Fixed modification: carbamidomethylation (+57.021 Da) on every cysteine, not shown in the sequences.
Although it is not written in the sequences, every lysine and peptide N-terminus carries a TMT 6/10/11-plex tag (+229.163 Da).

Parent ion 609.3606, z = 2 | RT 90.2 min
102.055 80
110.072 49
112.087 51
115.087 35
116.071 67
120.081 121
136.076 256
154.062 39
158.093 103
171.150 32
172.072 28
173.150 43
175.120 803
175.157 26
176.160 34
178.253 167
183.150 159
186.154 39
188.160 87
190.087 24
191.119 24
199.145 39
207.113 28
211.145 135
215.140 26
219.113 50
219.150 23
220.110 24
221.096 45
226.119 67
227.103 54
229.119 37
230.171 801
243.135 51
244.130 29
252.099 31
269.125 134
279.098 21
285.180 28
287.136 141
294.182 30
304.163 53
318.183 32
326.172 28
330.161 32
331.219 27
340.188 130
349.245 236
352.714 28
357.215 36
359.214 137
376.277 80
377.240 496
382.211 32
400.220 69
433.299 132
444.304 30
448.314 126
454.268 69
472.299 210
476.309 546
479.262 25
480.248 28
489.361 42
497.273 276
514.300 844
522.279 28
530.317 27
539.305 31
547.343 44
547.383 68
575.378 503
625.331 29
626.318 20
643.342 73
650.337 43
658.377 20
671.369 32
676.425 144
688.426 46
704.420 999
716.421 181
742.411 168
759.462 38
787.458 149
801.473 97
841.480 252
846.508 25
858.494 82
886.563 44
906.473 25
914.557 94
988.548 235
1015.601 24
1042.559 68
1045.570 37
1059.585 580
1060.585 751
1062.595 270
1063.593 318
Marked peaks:
175.120	y1 +R
304.163	y2 +E
514.300	y4 +PL
643.342	y5 +E
742.411	y6 +V
841.480	y7 +V
377.240	b1 +F
476.309	b2 +V
575.378	b3 +V
704.420	b4 +E
801.473	b5 +P
914.557	b6 +L
158.093	y1-NH3
287.136	y2-NH3
400.220	y3-NH3
497.273	y4-NH3
625.331	y5-H2O
626.318	y5-NH3
349.245	a1
448.314	a2
547.383	a3
676.425	a4
886.563	a6
171.150	internal VV-CO
183.150	internal PL-CO
199.145	internal VV
211.145	internal PL
215.140	internal LE-CO
227.103	internal EP
229.119	internal VE
243.135	internal LE
326.172	internal VEP
340.188	internal EPL
102.055	immonium E
112.087	immonium R-NH3
120.081	immonium F
230.171	whole tag
Putative peptide: FVVEPLER
Est. probability: 99%
Formula: C54[13C]4H93N12[15N]O15 | Share of listed intensity explained: 59% | Taxon: Desulfitobacterium hafniense | Neutral mass: 1216.707 Da | Order taken from the database: none

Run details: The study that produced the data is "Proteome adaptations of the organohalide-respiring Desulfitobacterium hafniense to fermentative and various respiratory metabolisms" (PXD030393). The sample originates from Desulfitobacterium hafniense DCB-2. The sample: strain: DCB-2; material: cells; extract: OFF-Gel peptide fraction; fraction: 03. The digesting enzyme was trypsin. Acquisition details: instrument Orbitrap Fusion Lumos, fragmentation HCD.